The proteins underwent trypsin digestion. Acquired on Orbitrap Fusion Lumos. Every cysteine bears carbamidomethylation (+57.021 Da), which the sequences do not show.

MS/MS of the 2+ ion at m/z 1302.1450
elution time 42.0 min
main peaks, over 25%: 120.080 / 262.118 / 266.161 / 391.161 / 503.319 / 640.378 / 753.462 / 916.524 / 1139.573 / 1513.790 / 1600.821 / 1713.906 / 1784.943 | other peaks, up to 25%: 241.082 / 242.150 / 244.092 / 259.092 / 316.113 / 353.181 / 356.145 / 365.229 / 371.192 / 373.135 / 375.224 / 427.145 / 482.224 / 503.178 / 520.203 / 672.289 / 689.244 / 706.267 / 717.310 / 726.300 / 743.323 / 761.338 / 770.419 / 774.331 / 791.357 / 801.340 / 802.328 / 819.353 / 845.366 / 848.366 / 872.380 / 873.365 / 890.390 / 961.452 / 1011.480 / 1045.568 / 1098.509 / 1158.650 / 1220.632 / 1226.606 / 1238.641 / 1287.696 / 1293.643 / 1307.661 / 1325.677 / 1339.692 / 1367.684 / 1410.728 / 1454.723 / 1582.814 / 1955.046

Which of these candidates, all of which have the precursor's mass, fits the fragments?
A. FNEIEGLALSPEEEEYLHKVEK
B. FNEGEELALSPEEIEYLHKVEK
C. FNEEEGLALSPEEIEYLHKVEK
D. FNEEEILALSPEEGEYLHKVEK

FNEEEGLALSPEEIEYLHKVEK, labeled C. Count the b and y ions that match: 8 for A, 17 for B, 19 for C and 10 for D.

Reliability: almost certain
Fragment matches:
120.080  immonium F
241.082  internal EE-H2O
242.150  internal GLA
244.092  internal NE
259.092  internal EE
262.118  b2
266.161  internal HK
316.113  internal EEG
356.145  internal PEE
365.229  internal HKV
371.192  internal EGLA
373.135  internal NEE
375.224  y3
391.161  b3
503.178  b4-NH3
503.319  y4
520.203  b4
640.378  y5
689.244  b6-NH3
706.267  b6
753.462  y6
761.338  internal PEEIEY
791.357  a7
801.340  b7-H2O
802.328  b7-NH3
819.353  b7
872.380  b8-H2O
873.365  b8-NH3
890.390  b8
916.524  y7
1045.568  y8
1158.650  y9
1287.696  y10
1293.643  prec-NH3 2+
1513.790  y12
1582.814  y13-H2O
1600.821  y13
1713.906  y14
1784.943  y15
1955.046  y17